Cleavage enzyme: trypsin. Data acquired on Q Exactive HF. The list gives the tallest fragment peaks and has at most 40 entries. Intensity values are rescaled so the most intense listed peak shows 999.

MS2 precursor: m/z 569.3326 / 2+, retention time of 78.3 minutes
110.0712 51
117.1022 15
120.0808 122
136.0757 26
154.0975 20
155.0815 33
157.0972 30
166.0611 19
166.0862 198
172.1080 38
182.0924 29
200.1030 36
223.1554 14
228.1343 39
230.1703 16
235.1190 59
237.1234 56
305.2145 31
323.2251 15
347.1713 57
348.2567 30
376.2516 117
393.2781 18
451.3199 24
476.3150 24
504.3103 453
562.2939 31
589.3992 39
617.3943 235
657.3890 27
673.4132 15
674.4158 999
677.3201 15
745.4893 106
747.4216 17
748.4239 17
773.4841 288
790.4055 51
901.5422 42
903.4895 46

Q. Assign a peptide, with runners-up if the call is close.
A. {"[+304.2071]-AQLGVQAF": "very strong"}

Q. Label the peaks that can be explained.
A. immonium F 120.0808, int GV 157.0972, y1 166.0862, int QA-CO 172.1080, int QA 200.1030, int VQ 228.1343, y2 237.1234, intact tag 305.2145, y3-H2O 347.1713, a1 348.2567, b1 376.2516, a2 476.3150, b2 504.3103, a3 589.3992, b3 617.3943, b4-NH3 657.3890, b4 674.4158, a5 745.4893, b5 773.4841, b6 901.5422

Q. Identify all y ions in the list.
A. y1 and y2.